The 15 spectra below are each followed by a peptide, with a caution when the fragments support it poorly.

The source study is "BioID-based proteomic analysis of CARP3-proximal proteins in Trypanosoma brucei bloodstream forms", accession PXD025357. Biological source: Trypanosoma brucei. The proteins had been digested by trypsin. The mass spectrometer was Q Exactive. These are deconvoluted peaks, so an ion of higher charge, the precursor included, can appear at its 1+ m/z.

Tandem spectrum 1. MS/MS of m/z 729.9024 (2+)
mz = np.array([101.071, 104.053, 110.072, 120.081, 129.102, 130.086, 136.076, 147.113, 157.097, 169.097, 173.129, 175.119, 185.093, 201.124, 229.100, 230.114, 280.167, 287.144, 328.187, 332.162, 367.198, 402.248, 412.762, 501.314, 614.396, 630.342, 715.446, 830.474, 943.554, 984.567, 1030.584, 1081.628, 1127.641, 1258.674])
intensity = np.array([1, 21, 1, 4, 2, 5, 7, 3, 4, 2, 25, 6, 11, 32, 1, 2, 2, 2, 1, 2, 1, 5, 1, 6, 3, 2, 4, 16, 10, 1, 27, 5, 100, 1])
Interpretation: SLMPSLS[+27.9949]TLVNLR 0.90
PTMs: formylation on S7
Elemental formula: C63H111N17O20S
Fragment ions:
immonium M	104.053
internal PS-CO	157.097
a2	173.129
y1	175.119
internal PS	185.093
b2	201.124
internal MP	229.100
b3	332.162
y3	402.248
y4	501.314
y5	614.396
y6	715.446
y7	830.474
y8	943.554
y9	1030.584
y10	1127.641
y11	1258.674

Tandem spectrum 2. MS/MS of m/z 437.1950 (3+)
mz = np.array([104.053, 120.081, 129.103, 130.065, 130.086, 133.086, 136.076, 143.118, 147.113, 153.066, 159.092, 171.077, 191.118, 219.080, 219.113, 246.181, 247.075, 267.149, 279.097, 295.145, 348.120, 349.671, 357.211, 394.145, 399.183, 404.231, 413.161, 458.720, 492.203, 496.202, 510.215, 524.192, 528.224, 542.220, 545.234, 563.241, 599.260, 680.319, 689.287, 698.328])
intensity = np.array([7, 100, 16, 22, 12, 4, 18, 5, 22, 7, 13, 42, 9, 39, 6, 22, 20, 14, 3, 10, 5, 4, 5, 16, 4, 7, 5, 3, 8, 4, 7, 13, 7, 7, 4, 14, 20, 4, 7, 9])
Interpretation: DMFFAVAEEVK, carrying an aluminium ion in place of three protons (+23.958 Da) at an undetermined site 0.90
Fragment ions:
immonium M	104.053
immonium F	120.081
y1-H2O	129.103
y1-NH3	130.086
y1	147.113
internal FA-CO	191.118
a2	219.080
internal FA	219.113
y2	246.181
b2	247.075
internal FF-CO	267.149
internal FF	295.145
y6²⁺	349.671
b3	394.145
y3	399.183
y8²⁺	458.720
y4-H2O	510.215
y4	528.224
y5	599.260
y6-H2O	680.319
y6	698.328

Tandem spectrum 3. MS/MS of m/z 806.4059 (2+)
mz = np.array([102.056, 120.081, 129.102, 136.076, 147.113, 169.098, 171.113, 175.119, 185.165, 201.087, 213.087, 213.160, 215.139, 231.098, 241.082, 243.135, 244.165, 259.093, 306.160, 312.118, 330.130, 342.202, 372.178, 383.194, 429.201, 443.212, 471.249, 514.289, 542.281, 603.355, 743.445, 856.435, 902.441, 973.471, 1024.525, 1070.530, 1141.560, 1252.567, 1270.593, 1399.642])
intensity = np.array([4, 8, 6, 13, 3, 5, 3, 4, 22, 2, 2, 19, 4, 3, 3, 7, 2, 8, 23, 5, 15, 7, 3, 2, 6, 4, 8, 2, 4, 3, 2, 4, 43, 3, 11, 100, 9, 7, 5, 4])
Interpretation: VIEEAPAPGLS[+27.9949]VDMR 0.80
Fragment ions:
immonium E	102.056
internal AP	169.098
internal GL	171.113
y1	175.119
a2	185.165
internal EA	201.087
b2	213.160
internal IE-CO	215.139
internal EE-CO	231.098
internal EE-H2O	241.082
internal IE	243.135
internal EE	259.093
y2	306.160
internal EEA-H2O	312.118
internal EEA	330.130
b3	342.202
internal IEE	372.178
internal PGLS[+27.9949]	383.194
y8-NH3²⁺	443.212
b4	471.249
a5	514.289
b5	542.281
y8	902.441
y9	973.471
y10	1070.530
y11	1141.560
y12	1270.593
y13	1399.642

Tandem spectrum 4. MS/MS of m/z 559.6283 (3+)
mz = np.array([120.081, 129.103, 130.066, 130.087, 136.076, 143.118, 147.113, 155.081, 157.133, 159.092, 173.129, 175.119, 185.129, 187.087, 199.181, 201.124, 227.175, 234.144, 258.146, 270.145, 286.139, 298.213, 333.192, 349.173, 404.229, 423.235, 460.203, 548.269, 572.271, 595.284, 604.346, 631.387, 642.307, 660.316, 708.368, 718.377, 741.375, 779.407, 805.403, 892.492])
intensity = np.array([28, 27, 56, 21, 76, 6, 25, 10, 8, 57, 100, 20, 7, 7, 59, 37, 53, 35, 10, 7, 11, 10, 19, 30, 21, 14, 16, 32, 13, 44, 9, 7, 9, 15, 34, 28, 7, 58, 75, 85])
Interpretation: SLSSLGDVISGLAQN[+0.9840]SK 0.99
PTMs: deamidation on N15
Elemental formula: C70H121N19O28
Fragment ions:
y1-H2O	129.103
y1-NH3	130.087
y1	147.113
a2	173.129
b2	201.124
y2	234.144
internal SLG	258.146
b3-H2O	270.145
internal LGD	286.139
y3	349.173
y4-NH3	460.203
y5	548.269
b7-H2O	642.307
b7	660.316
y7	718.377
b8-H2O	741.375
y8	805.403

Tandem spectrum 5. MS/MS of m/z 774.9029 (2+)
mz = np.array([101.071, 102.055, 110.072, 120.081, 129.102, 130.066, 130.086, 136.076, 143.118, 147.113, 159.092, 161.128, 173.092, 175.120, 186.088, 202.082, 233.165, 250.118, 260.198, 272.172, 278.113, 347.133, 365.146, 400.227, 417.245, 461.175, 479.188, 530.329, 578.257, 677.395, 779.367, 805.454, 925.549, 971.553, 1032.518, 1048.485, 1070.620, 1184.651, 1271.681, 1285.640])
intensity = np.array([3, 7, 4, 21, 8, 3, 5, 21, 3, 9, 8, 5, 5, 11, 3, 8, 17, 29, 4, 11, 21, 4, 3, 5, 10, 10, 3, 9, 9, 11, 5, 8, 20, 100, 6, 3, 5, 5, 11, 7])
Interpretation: NYSNVPTIS[+27.9949]IVTGR 0.15; NYSNVPTISIVT[+27.9949]GR 0.10; NYSNVPT[+27.9949]ISIVTGR 0.10
These differ only in where the modification sits.
Fragment ions for the first candidate:
immonium Y	136.076
y1	175.120
internal SN	202.082
a2	250.118
b2	278.113
b3-H2O	347.133
b3	365.146
b4-H2O	461.175
b4	479.188
b5	578.257
y9	971.553
y10	1070.620

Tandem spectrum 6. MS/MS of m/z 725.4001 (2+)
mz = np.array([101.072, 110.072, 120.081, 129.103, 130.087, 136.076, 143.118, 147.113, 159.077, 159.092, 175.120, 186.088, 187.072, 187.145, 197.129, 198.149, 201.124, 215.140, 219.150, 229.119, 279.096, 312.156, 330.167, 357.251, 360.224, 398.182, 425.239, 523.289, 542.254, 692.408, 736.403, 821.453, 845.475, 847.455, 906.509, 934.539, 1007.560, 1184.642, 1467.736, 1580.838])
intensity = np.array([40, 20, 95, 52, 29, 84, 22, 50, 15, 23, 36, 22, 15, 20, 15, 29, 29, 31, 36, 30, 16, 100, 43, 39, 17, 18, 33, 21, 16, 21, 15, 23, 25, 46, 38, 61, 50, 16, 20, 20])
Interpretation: [+27.9949]-SITLTGINVYNVK 0.45; S[+27.9949]ITLTGINVYNVK 0.25; SIT[+27.9949]LTGINVYNVK 0.15
These differ only in where the modification sits.
Fragment ions for the first candidate:
y1-H2O	129.103
y1-NH3	130.087
immonium Y	136.076
y1	147.113
internal TG	159.077
internal IT-CO	187.145
internal IT-H2O	197.129
a2	201.124
internal IT	215.140
b2	229.119
b3-H2O	312.156
b3	330.167
y3	360.224
y4	523.289
y6	736.403
y8	906.509
y9	1007.560

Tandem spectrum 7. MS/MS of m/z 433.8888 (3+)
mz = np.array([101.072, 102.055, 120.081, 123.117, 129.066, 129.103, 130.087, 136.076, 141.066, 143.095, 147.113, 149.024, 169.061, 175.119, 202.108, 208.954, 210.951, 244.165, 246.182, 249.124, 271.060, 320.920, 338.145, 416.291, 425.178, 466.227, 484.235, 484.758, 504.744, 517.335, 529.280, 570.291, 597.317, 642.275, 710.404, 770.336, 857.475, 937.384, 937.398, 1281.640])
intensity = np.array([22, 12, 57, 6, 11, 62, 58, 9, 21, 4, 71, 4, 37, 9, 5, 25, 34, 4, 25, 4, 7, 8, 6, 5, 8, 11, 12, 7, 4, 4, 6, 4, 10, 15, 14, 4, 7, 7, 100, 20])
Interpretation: QGGAEFLLDVVK with an aluminium ion in place of three protons (+23.958 Da); the site is not settled 0.90
Fragment ions:
a1	101.072
immonium E	102.055
immonium F	120.081
internal GA	129.066
y1-H2O	129.103
y1-NH3	130.087
y1	147.113
b2-NH3	169.061
y2	246.182
b5-H2O	425.178
y4-H2O	466.227
y4	484.235
y8-H2O²⁺	484.758
y9²⁺	529.280
y5	597.317
y6	710.404
y7	857.475
b9-H2O	937.398

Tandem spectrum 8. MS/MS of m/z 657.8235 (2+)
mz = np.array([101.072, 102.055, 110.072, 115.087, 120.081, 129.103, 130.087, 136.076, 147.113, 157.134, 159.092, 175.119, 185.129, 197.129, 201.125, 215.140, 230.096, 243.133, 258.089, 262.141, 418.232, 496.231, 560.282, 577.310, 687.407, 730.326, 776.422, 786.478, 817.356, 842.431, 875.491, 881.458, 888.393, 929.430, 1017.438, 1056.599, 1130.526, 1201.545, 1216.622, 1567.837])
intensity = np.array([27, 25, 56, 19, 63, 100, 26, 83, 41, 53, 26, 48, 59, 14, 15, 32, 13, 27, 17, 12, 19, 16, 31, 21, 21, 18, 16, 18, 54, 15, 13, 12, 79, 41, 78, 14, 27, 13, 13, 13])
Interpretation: LAIEASLN[-17.0265]DEEK 0.70
Fragment ions:
immonium E	102.055
y1-H2O	129.103
y1-NH3	130.087
y1	147.113
a2	157.134
b2	185.129
y6	730.326
y7	817.356
y8	888.393
y9	1017.438
y10	1130.526
y11	1201.545

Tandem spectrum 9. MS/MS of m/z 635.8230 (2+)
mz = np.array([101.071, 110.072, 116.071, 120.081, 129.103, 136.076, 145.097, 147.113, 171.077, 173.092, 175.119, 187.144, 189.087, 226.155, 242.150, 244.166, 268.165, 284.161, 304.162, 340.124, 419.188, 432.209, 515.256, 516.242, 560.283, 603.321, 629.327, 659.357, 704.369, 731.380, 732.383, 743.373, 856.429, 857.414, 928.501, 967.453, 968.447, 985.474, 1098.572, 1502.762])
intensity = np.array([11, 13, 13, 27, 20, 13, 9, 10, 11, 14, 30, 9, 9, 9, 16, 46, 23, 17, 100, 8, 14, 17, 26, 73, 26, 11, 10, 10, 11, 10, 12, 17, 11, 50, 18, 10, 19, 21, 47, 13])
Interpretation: ATLQNNLPN[+0.9840]ER 0.99
PTMs: deamidation on N9
Elemental formula: C52H87N17O20
Fragment ions:
immonium Q	101.071
a2	145.097
b2	173.092
y1	175.119
internal LQ	242.150
b3-H2O	268.165
y2	304.162
y3	419.188
y4	516.242
y5	629.327
y6	743.373
y7	857.414
y8-H2O	967.453
y8-NH3	968.447
y8	985.474

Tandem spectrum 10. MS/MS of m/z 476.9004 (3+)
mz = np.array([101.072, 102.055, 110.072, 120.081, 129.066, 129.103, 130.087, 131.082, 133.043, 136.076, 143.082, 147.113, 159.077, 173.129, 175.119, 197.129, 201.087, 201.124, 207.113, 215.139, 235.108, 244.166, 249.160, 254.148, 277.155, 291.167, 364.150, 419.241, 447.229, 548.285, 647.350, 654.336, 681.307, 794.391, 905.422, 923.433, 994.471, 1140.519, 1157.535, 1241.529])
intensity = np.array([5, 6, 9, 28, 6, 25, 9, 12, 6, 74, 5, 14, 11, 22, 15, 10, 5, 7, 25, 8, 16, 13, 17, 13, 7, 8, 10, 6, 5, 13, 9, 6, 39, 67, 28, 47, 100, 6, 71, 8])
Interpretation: ASIYAEIN[-17.0265]HGTNR 0.70
Fragment ions:
immonium E	102.055
immonium H	110.072
a2	131.082
immonium Y	136.076
b2	159.077
internal SI-CO	173.129
y1	175.119
internal AE	201.087
internal SI	201.124
internal YA-CO	207.113
internal YA	235.108
a3	244.166
internal IY-CO	249.160
b3-H2O	254.148
internal IY	277.155
internal YAE	364.150
y4	447.229
y6	681.307
y7	794.391
y8-H2O	905.422
y8	923.433
y9	994.471
y10	1157.535

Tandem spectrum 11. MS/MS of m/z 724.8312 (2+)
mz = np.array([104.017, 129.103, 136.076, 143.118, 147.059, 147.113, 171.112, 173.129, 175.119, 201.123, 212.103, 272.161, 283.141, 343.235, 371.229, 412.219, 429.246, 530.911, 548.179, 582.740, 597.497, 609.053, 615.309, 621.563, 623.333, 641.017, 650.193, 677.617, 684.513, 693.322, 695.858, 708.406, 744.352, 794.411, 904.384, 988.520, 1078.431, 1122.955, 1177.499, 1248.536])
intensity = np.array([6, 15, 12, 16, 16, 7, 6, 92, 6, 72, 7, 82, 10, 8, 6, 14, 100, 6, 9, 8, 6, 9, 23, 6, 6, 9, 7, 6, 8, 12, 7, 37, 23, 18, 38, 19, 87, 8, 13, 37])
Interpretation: TVAVC[+71.0371]C[+57.0215]EGEPNAK 0.90
PTMs: propionamide on C5 and carbamidomethylation on C6
Elemental formula: C58H97N17O22S2
Fragment ions:
y1-H2O	129.103
internal VA-CO	143.118
y1	147.113
internal VA	171.112
a2	173.129
b2	201.123
internal PN	212.103
b3	272.161
internal PNA	283.141
a4	343.235
b4	371.229
y4-NH3	412.219
y4	429.246
y6	615.309
y7	744.352
y8	904.384
y9	1078.431
y10	1177.499
y11	1248.536

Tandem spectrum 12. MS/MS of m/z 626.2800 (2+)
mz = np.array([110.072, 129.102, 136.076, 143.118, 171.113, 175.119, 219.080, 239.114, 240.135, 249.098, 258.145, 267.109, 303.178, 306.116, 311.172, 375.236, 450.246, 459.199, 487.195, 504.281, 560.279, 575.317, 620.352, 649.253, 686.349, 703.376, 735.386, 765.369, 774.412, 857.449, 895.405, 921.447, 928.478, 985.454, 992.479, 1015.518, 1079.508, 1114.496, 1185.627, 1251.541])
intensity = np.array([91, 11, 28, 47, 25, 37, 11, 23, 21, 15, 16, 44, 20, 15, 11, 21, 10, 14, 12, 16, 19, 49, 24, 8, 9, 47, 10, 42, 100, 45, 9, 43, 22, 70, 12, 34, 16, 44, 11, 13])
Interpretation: HEGYPFW[+31.9898]QR 0.85
PTMs: dioxidation on W7
Elemental formula: C58H74N16O16
Fragment ions:
immonium H	110.072
immonium Y	136.076
y1	175.119
a2	239.114
b2-H2O	249.098
b2	267.109
y2	303.178
b3-H2O	306.116
a4	459.199
b4	487.195
y5	765.369
y7	985.454
y8	1114.496

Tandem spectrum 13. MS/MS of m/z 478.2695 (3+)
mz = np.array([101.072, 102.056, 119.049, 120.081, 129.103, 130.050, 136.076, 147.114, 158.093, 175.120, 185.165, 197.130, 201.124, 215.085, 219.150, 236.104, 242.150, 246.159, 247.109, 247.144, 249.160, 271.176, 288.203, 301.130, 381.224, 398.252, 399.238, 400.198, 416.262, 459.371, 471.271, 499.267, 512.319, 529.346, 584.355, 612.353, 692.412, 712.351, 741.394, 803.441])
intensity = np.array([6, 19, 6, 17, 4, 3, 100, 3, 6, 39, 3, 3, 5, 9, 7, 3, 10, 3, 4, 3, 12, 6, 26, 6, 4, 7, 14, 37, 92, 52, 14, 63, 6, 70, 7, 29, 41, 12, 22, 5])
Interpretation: VFH[+15.9949]VLEYLQLR 0.90
PTMs: oxidation on H3
Elemental formula: C68H105N17O17
Fragment ions:
immonium Q	101.072
immonium E	102.056
immonium F	120.081
immonium Y	136.076
y1-NH3	158.093
y1	175.120
a2	219.150
internal LQ	242.150
b2	247.144
y2-NH3	271.176
y2	288.203
internal FH[+15.9949]	301.130
y3-H2O	398.252
y3-NH3	399.238
b3	400.198
y3	416.262
a4	471.271
b4	499.267
y4-NH3	512.319
y4	529.346
a5	584.355
b5	612.353
y5	692.412
b6	741.394
y6-H2O	803.441

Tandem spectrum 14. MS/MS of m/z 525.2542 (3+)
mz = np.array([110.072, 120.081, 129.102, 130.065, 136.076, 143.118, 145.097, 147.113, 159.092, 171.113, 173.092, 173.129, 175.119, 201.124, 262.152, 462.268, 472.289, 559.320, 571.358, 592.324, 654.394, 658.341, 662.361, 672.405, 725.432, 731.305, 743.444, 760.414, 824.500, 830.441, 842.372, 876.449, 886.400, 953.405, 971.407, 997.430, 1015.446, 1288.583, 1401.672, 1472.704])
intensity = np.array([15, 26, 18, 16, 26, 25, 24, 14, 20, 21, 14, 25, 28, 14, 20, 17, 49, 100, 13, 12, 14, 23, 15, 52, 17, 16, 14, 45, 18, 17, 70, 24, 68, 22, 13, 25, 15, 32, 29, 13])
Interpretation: TAIAYAEKEPSSLR plus a calcium ion in place of two protons (+37.947 Da), site not determined 0.90
Fragment ions:
immonium Y	136.076
a2	145.097
b2	173.092
y1	175.119
y4	462.268
y5	559.320
b8	886.400
b9-H2O	997.430
b9	1015.446
y11	1288.583
y12	1401.672
y13	1472.704

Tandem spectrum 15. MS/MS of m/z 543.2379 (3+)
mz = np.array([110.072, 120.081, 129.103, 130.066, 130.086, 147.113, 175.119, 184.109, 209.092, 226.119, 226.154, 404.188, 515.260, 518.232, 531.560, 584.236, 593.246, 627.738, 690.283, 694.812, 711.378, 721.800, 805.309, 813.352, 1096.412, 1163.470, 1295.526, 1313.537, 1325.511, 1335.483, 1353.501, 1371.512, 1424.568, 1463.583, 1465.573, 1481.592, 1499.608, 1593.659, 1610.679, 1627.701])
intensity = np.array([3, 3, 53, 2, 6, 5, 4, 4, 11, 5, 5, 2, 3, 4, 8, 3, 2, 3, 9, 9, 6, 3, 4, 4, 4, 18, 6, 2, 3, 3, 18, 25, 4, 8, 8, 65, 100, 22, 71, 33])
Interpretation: KGEEQNEKDQWAK with a calcium ion in place of two protons (+37.947 Da) (unlocalised) 0.40
Fragment ions:
y1-H2O	129.103
y1-NH3	130.086
y1	147.113
y4-NH3	515.260
y9-NH3²⁺	584.236
y11²⁺	721.800
b9	1096.412
y10-H2O	1295.526
y10	1313.537
y11-H2O	1424.568
b12-H2O	1463.583
b12	1481.592
y12	1499.608
prec	1627.701